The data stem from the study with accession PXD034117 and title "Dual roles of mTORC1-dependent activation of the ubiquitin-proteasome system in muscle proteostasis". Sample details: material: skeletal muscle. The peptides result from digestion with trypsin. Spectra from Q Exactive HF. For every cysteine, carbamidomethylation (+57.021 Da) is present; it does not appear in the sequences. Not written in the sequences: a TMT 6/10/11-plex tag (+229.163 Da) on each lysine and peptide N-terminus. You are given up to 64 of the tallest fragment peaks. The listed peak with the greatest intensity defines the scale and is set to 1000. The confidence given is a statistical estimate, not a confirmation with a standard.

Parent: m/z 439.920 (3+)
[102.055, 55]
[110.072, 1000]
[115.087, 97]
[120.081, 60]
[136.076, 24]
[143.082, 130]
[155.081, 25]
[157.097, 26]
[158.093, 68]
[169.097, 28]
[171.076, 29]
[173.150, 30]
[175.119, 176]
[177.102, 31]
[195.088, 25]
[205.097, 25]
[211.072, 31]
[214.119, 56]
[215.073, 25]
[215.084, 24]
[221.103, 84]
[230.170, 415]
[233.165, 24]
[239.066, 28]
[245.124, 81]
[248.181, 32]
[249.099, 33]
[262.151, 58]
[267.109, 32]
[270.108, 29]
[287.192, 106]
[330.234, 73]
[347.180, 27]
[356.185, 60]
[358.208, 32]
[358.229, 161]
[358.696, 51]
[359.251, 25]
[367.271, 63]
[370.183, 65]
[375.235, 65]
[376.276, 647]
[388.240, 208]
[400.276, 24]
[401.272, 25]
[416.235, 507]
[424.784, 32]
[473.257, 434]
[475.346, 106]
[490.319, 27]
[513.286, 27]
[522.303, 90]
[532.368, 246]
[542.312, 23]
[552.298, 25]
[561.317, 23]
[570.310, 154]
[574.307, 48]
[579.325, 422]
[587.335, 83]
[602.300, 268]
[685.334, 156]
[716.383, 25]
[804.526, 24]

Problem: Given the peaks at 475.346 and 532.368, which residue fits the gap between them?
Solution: A gap of 57.022 fits glycine (G), residue mass 57.021.

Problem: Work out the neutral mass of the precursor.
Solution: Multiplying (m/z − 1.00728) by 3 gives a neutral mass of 1316.738 Da.

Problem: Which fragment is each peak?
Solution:
376.276	y1 +K
475.346	y2 +V
532.368	y3 +G
287.192	b1 +G
416.235	b2 +E
513.286	b3 +P
570.310	b4 +G
685.334	b5 +D
359.251	y1-NH3
552.298	b4-H2O
388.240	a2
542.312	a4
270.108	internal PGD
102.055	imm(E)
230.170	intact tag

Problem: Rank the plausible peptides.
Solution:
- GEPGDTGVK, probability 0.99

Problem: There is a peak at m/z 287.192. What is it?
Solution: m/z 287.192 is due to b1, that is, the first residue (G), charge 1+.

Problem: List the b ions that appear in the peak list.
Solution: b1, b2, b3, b4 and b5.